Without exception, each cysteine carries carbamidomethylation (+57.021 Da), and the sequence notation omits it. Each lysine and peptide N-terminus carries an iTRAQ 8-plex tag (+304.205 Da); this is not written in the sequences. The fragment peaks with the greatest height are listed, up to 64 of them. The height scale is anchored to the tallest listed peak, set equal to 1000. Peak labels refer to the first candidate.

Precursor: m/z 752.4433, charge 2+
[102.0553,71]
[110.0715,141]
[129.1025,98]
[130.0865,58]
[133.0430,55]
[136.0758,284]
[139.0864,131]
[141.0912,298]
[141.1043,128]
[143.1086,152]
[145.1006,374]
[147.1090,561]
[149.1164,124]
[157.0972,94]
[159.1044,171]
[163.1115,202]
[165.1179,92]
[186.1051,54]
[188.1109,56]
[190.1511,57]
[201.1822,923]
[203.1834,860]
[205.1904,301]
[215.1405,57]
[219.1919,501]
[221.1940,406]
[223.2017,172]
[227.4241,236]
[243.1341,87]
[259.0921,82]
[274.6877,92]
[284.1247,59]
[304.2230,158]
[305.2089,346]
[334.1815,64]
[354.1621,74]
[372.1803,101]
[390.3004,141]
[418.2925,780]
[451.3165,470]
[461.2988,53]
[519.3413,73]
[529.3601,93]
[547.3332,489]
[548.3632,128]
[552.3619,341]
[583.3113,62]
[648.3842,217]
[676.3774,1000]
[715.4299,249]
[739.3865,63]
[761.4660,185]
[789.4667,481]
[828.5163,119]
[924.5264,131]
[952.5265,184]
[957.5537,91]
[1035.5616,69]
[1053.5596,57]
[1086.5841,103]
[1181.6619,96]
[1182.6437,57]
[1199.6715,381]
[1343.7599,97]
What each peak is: Imm-E 102.0553; Imm-Y 136.0758; tag ion 305.2089; a1 390.3004; b1 418.2925; y1 451.3165; a2 519.3413; b2 547.3332; y2 552.3619; a3 648.3842; b3 676.3774; y3 715.4299; a4 761.4660; b4 789.4667; y4 828.5163; a5 924.5264; b5 952.5265; y5 957.5537; b6-18 1035.5616; b6 1053.5596; y6 1086.5841
Candidate peptides: {"LEELYTK": "99%"}
Modifications: only the fixed ones
Formula: C55[13C]14H114N14[15N]2O20
Calculated monoisotopic mass: 1502.8806 Da
Mass error: -5.7 ppm
Explained intensity: 42%
Bond coverage: 6 of 6
Protein: 26S proteasome non-ATPase regulatory subunit 13 (PSMD13, A0A452DT26)
Protein positions: 25-31
Observed mass: 1502.872 Da

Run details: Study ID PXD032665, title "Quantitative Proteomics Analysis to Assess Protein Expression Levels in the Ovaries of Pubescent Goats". The sample was taken from Capra hircus. Proteins were digested with trypsin. Tandem mass spectra were obtained on Q Exactive HF.